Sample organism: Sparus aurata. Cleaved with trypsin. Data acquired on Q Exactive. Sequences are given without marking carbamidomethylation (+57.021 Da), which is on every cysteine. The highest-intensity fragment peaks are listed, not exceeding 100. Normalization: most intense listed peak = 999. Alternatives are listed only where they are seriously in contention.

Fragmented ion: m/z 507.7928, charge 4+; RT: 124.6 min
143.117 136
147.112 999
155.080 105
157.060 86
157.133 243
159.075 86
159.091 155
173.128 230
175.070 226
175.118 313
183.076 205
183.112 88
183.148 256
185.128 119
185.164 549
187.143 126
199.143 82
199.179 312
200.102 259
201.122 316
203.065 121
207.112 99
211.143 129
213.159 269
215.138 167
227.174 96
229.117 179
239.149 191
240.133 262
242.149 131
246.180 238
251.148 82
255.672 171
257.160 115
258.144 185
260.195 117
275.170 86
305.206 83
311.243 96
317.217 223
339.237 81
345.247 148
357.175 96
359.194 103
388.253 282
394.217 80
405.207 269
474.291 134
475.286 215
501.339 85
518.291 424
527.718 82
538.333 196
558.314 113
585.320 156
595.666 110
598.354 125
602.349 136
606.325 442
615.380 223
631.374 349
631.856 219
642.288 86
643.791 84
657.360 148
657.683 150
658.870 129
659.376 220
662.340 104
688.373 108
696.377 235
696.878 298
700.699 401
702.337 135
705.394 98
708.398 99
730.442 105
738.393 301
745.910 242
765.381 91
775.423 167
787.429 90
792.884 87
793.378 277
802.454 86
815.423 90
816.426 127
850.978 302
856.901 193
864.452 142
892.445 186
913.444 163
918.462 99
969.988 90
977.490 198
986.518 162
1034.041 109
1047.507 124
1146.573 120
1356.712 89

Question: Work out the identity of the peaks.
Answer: y1 147.112, y2 246.180, y3 345.247, y3 2+ 173.128, y4 474.291, y5 602.349, y10 2+ 631.856, y11 2+ 696.377, y12 2+ 745.910, y13 2+ 802.454, y14 2+ 850.978, b2 200.102, b5 538.333, b11 2+ 657.360, y5-NH3 585.320, b2-NH3 183.076, b12-NH3 2+ 705.394, KPI internal 339.237, QEV internal 357.175, y11 2+ isotope 696.878

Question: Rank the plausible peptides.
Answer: {"AQKPIVEYREVIQEVVK": "99%"}

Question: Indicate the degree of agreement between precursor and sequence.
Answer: +0.3 ppm, based on a calculated m/z of 507.7927.

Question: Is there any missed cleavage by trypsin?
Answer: 1; cleavage was missed after R9.